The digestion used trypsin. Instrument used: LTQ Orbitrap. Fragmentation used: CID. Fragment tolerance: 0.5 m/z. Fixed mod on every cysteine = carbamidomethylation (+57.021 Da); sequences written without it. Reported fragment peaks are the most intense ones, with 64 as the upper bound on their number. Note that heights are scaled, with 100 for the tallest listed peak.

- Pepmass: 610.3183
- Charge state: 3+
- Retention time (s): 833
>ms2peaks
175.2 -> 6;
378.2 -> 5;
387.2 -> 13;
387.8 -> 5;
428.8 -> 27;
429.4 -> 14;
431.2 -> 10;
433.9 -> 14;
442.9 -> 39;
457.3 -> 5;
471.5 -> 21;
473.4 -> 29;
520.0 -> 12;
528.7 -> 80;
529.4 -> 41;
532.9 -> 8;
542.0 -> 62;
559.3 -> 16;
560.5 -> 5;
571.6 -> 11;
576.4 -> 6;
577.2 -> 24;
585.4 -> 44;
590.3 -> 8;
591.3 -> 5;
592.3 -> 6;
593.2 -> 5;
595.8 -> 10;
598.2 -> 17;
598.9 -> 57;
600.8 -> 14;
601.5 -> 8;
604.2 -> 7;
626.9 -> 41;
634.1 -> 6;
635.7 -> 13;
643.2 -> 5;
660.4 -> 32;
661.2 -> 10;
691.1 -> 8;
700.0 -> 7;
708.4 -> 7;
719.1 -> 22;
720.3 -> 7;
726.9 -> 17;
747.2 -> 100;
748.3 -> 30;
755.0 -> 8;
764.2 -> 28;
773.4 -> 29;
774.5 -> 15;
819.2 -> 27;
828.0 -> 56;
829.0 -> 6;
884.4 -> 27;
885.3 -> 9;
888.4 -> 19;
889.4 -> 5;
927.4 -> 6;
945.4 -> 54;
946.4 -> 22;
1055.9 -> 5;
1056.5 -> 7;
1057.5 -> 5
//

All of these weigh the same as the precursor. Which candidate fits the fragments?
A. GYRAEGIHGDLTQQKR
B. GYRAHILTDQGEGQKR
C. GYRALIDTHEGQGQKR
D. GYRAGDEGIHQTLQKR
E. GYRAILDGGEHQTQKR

A

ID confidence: 0.99
Assigned peaks: 747.2 = b7, 528.7 = b10++, 542.0 = y9++, 828.0 = b15++, 945.4 = y8, 585.4 = b11++, 626.9 = y11++, 442.9 = b8++, 660.4 = y5, 748.3 = b7 isotope, 773.4 = y6, 473.4 = y8++, 764.2 = b14++, 884.4 = b8, 577.2 = b5, 946.4 = y8 isotope, 471.5 = b9++, 888.4 = y7, 598.2 = y10++, 726.9 = y13++, 559.3 = y4, 774.5 = y6 isotope, 433.9 = b8-H2O++, 387.2 = y6++, 635.7 = b12++, 661.2 = y5 isotope, 431.2 = y3, 885.3 = b8 isotope, 755.0 = b14-H2O++, 532.9 = y9-H2O++, 1056.5 = b10, 700.0 = b13++, 175.2 = y1, 634.1 = b6, 927.4 = y8-H2O, 1057.5 = b10 isotope, 889.4 = y7 isotope